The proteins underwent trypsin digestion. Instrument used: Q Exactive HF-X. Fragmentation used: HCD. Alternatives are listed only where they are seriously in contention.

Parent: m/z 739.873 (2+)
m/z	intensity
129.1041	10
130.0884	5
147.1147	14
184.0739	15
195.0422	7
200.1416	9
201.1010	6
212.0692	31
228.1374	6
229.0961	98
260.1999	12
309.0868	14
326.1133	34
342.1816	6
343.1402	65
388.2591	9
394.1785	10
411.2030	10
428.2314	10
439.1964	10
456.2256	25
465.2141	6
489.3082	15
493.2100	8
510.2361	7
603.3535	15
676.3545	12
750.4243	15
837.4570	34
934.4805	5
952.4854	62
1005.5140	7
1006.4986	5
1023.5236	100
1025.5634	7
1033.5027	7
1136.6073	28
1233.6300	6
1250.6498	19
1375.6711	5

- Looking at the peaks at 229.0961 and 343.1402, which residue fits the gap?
  Gap: 114.0441 | Match: asparagine (N) | Residue mass: 114.0429

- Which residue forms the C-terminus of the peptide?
  Lysine (K)

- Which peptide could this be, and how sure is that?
  NNNLADSFNTQLK
Probability: 0.99

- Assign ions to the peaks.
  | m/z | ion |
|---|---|
| 129.1041 | y1-H2O |
| 130.0884 | y1-NH3 |
| 147.1147 | y1 |
| 200.1416 | int. NL-CO |
| 201.1010 | a2 |
| 212.0692 | b2-NH3 |
| 228.1374 | int. NL |
| 229.0961 | b2 |
| 260.1999 | y2 |
| 326.1133 | b3-NH3 |
| 342.1816 | int. NNL |
| 343.1402 | b3 |
| 388.2591 | y3 |
| 428.2314 | a4 |
| 439.1964 | b4-NH3 |
| 456.2256 | b4 |
| 489.3082 | y4 |
| 510.2361 | b5-NH3 |
| 603.3535 | y5 |
| 750.4243 | y6 |
| 837.4570 | y7 |
| 934.4805 | y8-H2O |
| 952.4854 | y8 |
| 1005.5140 | y9-H2O |
| 1006.4986 | y9-NH3 |
| 1023.5236 | y9 |
| 1136.6073 | y10 |
| 1233.6300 | y11-NH3 |
| 1250.6498 | y11 |

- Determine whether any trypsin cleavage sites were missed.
  Missed sites: 0.